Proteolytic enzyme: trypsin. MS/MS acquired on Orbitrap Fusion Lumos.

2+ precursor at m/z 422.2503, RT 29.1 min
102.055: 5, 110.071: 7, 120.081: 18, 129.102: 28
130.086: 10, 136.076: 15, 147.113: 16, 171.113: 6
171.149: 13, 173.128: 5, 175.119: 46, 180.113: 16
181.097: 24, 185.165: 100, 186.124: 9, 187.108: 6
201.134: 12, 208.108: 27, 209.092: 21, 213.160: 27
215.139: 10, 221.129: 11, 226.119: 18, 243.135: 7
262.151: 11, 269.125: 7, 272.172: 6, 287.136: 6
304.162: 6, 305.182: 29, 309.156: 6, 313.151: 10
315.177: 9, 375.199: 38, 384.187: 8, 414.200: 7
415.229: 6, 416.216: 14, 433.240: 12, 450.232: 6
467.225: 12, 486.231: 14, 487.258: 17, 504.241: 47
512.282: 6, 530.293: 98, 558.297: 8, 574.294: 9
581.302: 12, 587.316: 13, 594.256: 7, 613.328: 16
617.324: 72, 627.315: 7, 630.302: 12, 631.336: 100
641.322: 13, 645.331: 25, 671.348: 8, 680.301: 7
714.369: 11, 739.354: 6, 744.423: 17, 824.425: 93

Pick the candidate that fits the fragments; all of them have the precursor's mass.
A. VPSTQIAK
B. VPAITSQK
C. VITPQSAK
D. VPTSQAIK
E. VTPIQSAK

C: VITPQSAK. The matched b and y ions number 2 for A, 2 for B, 7 for C, 2 for D and 4 for E.

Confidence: very high
Ions assigned: y1-H2O = 129.10, y1-NH3 = 130.09, y1 = 147.11, a2 = 185.17, b2 = 213.16, QSA-H2O internal = 269.13, QSA internal = 287.14, y3 = 305.18, PQS internal = 313.15, PQSA internal = 384.19, TPQS internal = 414.20, y4-H2O = 415.23, y4-NH3 = 416.22, y4 = 433.24, y5-H2O = 512.28, y5 = 530.29, y6-H2O = 613.33, y6 = 631.34, y7 = 744.42